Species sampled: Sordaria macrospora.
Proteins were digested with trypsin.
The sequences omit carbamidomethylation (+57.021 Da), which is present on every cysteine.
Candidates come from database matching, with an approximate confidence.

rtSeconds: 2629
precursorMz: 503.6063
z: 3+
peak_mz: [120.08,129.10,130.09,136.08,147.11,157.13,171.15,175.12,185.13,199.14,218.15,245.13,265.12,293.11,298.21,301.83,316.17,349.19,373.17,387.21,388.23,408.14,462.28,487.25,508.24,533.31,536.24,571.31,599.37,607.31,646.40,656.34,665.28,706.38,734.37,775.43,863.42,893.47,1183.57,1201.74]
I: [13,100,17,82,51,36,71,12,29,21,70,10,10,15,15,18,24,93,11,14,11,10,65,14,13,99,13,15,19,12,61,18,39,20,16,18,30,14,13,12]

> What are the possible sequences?
VVKDEYELAIMAK
Reliability: 0.99

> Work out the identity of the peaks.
{"129.10": "y1-H2O+", "533.31": "y5+", "349.19": "y3+", "136.08": "imm Y", "171.15": "a2+", "218.15": "y2+", "462.28": "y4+", "646.40": "y6+", "147.11": "y1+", "157.13": "int. LA-CO", "863.42": "b7+", "185.13": "int. LA", "316.17": "int. AIM", "199.14": "b2+", "706.38": "a6+", "775.43": "y7+", "130.09": "y1-NH3+", "734.37": "b6+", "298.21": "int. LAI", "571.31": "b5+", "293.11": "int. EY", "387.21": "int. AIMA", "536.24": "int. KDEY", "388.23": "y7++", "373.17": "int. KDE", "408.14": "int. DEY", "265.12": "int. EY-CO", "245.13": "int. IM"}